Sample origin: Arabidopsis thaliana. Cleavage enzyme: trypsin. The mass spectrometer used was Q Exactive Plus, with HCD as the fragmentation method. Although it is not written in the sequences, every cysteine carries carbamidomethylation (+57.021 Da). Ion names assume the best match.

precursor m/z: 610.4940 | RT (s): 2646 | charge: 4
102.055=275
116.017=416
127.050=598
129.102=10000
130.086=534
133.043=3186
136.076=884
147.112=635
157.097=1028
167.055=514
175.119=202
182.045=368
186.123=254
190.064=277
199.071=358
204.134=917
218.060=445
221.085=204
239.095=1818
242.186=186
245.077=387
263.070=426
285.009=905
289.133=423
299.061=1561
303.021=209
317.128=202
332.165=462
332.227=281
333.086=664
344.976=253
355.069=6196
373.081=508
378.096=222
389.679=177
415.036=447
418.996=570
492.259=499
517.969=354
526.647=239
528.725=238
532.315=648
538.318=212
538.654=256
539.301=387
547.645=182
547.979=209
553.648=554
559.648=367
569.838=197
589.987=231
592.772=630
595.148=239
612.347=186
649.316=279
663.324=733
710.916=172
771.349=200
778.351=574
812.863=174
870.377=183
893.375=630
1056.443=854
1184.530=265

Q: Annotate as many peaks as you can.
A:
y1 +K: 147.112
y2 +G: 204.134
y3 +K: 332.227
y4 +C: 492.259
y6 +GN: 663.324
y6++: 332.165
y7 +D: 778.351
y7++: 389.679
y8 +D: 893.375
y9 +Y: 1056.443
y9++: 528.725
y10 +K: 1184.530
y10++: 592.772
y11++ +I: 649.316
y13++ +DE: 771.349
b2 +GV: 157.097
b3 +C: 317.128
y1-NH3: 130.086
y2-H2O: 186.123
a2: 129.102
a3: 289.133
internal CG-CO: 190.064
internal CG: 218.060
internal IK: 242.186
internal DE: 245.077
internal DM[Oxidation]: 263.070
internal CGD: 333.086
internal DM[Oxidation]D: 378.096
Imm-E: 102.055
Imm-C(cam): 133.043
Imm-Y: 136.076

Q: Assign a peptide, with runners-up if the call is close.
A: GVCGDM[Oxidation]DM[Oxidation]DEIKYDDGNCKGK
Confidence: firm

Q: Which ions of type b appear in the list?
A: b2 and b3.

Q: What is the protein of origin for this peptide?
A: Receptor-like protein kinase FERONIA (FER, Q9SCZ4), residues 823 to 843; the same sequence is also encoded elsewhere (other genes: 4).